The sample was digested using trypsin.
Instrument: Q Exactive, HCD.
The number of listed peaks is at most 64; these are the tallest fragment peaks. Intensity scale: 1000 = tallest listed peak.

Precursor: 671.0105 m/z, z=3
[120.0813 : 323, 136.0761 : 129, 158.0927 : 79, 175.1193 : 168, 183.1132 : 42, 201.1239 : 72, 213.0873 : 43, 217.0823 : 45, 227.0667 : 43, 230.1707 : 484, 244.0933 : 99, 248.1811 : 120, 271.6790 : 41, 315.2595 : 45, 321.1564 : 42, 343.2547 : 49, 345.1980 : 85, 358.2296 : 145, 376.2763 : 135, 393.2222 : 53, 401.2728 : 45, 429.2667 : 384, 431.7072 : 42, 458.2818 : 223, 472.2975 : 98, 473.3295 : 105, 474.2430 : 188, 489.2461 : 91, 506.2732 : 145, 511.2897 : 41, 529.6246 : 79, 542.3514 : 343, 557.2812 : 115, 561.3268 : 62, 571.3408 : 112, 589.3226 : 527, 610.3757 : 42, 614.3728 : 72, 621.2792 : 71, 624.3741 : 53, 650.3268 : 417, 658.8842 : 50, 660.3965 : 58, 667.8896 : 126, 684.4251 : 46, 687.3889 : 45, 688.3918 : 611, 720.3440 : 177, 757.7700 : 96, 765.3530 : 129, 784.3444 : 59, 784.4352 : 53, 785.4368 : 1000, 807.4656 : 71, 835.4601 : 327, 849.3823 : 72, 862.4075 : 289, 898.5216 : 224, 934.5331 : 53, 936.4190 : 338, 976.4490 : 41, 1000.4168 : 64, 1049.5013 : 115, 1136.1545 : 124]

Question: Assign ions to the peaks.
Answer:
ion	m/z
y1	175.12
y5	474.24
y6	621.28
y7	784.34
y9	1000.42
b1	358.23
b2	429.27
b3	542.35
b5	785.44
b6	898.52
y1-NH3	158.09
y6-CH4SO	557.28
y7-CH4SO	720.34
y8-CH4SO	849.38
y9-CH4SO	936.42
y10-CH4SO	1049.50
a2	401.27
Y immonium	136.08
intact tag	230.17

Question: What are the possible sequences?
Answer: (+229.16)-QALQDLLSEYM(+15.99)GNAGR - 99%